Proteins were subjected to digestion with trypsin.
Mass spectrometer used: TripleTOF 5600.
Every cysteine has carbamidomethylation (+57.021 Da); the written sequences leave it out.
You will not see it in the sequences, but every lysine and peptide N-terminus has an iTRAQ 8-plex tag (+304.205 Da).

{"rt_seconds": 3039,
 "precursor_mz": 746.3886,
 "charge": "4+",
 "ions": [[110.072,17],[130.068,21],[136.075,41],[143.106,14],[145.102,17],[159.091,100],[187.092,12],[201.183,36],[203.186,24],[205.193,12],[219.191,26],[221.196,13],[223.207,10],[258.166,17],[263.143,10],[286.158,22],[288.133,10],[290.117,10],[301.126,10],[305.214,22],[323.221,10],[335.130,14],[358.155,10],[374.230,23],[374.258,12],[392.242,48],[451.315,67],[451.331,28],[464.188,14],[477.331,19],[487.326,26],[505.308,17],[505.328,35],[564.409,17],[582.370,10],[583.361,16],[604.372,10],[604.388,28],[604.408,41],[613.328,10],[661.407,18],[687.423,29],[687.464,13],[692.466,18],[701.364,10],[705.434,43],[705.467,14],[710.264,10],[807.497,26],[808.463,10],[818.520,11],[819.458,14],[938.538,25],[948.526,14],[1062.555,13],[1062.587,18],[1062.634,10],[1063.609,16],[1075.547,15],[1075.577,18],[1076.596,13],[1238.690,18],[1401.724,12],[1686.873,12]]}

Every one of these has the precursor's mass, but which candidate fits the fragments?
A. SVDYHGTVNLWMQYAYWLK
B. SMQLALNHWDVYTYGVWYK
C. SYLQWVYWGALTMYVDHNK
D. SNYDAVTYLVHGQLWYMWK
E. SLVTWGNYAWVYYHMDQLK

E. Ion matches (b and y): 3 for A, 3 for B, 2 for C, 2 for D and 14 for E.

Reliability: confident, 99%
Annotated peaks: 110.072 -> immonium H | 136.075 -> immonium Y | 159.091 -> immonium W | 286.158 -> int WV | 288.133 -> int TW | 305.214 -> whole tag | 358.155 -> int WGN | 392.242 -> b1 | 451.315 -> y1 | 477.331 -> a2 | 487.326 -> b2-18 | 505.328 -> b2 | 564.409 -> y2 | 604.388 -> b3 | 687.423 -> b4-18 | 692.466 -> y3 | 701.364 -> y8(2+) | 705.434 -> b4 | 807.497 -> y4 | 938.538 -> y5 | 1062.587 -> b7 | 1075.577 -> y6 | 1401.724 -> y8 | 1686.873 -> y10